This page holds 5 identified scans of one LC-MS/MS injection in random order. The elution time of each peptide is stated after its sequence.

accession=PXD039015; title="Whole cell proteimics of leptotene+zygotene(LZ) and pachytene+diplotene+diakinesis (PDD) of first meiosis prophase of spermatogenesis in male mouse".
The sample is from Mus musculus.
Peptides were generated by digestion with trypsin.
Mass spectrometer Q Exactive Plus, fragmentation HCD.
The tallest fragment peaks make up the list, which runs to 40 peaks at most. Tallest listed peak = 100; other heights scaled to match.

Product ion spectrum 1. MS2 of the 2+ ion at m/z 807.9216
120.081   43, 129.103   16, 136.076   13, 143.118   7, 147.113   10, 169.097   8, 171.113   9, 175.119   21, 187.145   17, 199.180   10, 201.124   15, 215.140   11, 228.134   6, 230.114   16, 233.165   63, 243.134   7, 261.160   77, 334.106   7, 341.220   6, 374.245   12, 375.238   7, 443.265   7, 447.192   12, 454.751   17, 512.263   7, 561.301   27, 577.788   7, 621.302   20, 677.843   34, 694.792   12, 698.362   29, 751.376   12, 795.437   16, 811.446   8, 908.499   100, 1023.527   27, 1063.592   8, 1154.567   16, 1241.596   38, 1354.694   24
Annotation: [(175.119, "y1 +R"), (375.238, "y3 +IS"), (561.301, "y5 +GE"), (698.362, "y6 +H"), (811.446, "y7 +I"), (908.499, "y8 +P"), (454.751, "y8++"), (1023.527, "y9 +D"), (512.263, "y9++"), (1154.567, "y10 +M"), (577.788, "y10++"), (1241.596, "y11 +S"), (621.302, "y11++"), (1354.694, "y12 +L"), (677.843, "y12++"), (751.376, "y13++ +F"), (261.160, "b2 +LF"), (374.245, "b3 +L"), (443.265, "b4-H2O"), (233.165, "a2"), (201.124, "LS internal"), (215.140, "EI-CO internal"), (243.134, "EI internal"), (334.106, "SMD internal"), (447.192, "LSMD internal"), (120.081, "immonium F")]
Peptide: LFLSMDPIHGEISR
Conf.: 99%
tR = 109.3 min

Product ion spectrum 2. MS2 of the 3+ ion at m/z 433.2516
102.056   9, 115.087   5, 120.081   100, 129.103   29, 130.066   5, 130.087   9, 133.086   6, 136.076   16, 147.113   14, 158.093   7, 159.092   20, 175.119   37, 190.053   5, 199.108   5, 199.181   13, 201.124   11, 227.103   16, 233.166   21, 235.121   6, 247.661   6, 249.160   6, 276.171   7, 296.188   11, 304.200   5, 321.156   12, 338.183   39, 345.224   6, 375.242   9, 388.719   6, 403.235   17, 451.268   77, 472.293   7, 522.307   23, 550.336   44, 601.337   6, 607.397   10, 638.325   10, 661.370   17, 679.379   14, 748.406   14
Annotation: [(175.119, "y1 +R"), (338.183, "y2 +Y"), (451.268, "y3 +L"), (550.336, "y4 +V"), (679.379, "y5 +E"), (388.719, "y6++ +P"), (276.171, "b2 +FK"), (375.242, "b3 +V"), (522.307, "b4 +F"), (748.406, "b6 +PE"), (158.093, "y1-NH3"), (321.156, "y2-NH3"), (661.370, "y5-H2O"), (199.108, "PE-CO internal"), (227.103, "PE internal"), (472.293, "KVFP internal"), (102.056, "immonium E"), (120.081, "immonium F"), (136.076, "immonium Y")]
Peptide: FKVFPEVLYR
Conf.: 99%
tR = 104.1 min

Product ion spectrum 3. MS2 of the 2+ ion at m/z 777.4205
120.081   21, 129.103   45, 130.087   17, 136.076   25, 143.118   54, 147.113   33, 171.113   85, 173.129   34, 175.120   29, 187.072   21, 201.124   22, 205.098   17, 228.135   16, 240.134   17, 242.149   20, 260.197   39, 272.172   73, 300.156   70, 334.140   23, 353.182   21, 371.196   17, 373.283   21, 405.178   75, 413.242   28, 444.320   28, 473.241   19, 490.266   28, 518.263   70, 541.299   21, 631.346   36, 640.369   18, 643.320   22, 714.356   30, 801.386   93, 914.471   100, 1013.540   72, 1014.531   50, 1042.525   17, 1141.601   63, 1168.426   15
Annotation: [(175.120, "y1 +R"), (272.172, "y2 +P"), (643.320, "y6"), (714.356, "y7 +A"), (801.386, "y8 +S"), (914.471, "y9 +L"), (1013.540, "y10 +V"), (1141.601, "y11 +Q"), (171.113, "b2 +AV"), (300.156, "b3 +E"), (413.242, "b4 +L"), (541.299, "b5 +Q"), (640.369, "b6 +V"), (143.118, "a2"), (173.129, "LS-CO internal"), (201.124, "LS internal"), (228.135, "QV internal"), (242.149, "LQ internal"), (353.182, "ELQ-H2O internal"), (371.196, "ELQ internal")]
Peptide: AVELQVLSANGAEPR
Conf.: 99%
tR = 97.9 min

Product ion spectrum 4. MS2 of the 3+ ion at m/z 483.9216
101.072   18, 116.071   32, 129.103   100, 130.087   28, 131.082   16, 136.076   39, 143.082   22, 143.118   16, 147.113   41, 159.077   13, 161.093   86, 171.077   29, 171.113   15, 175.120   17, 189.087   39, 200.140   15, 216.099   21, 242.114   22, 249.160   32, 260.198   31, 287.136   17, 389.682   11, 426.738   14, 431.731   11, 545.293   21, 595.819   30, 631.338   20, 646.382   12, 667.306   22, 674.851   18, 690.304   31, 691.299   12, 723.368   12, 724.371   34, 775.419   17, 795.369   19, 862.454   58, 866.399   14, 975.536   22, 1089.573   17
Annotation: [(147.113, "y1 +K"), (260.198, "y2 +I"), (646.382, "y5 +EKE"), (775.419, "y6 +E"), (862.454, "y7 +S"), (431.731, "y7++"), (975.536, "y8 +L"), (1089.573, "y9 +N"), (545.293, "y9++"), (595.819, "y10++ +T"), (631.338, "y11++ +A"), (674.851, "y12++ +S"), (189.087, "b2 +TS"), (129.103, "y1-H2O"), (130.087, "y1-NH3"), (171.077, "b2-H2O"), (242.114, "b3-H2O"), (161.093, "a2"), (131.082, "SA-CO internal"), (159.077, "SA internal"), (216.099, "TN internal"), (287.136, "ATN internal")]
Peptide: TSATNLSEEKEIK
Conf.: 99%
tR = 64.0 min

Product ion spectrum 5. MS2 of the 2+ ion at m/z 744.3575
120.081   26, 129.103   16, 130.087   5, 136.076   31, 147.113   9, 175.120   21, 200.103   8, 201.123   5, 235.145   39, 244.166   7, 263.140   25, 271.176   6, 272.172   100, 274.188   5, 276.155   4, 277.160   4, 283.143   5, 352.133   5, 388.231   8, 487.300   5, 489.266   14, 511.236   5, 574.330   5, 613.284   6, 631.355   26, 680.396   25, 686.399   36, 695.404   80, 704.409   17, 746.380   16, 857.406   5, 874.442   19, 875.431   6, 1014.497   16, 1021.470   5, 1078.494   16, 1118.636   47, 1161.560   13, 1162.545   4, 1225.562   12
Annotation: [(175.120, "y1 +R"), (274.188, "y2 +V"), (388.231, "y3 +N"), (487.300, "y4 +V"), (574.330, "y5 +S"), (631.355, "y6 +G"), (746.380, "y7 +D"), (874.442, "y8 +Q"), (1021.470, "y9 +M[Oxidation]"), (511.236, "y9++"), (1078.494, "y10 +G"), (1225.562, "y11 +F"), (613.284, "y11++"), (263.140, "b2 +VY"), (857.406, "y8-NH3"), (1014.497, "y10-CH4SO"), (1161.560, "y11-CH4SO"), (235.145, "a2"), (352.133, "FGM[Oxidation] internal"), (120.081, "immonium F"), (136.076, "immonium Y")]
Peptide: VYFGM[Oxidation]QDGSVNVR
Conf.: 99%
tR = 87.0 min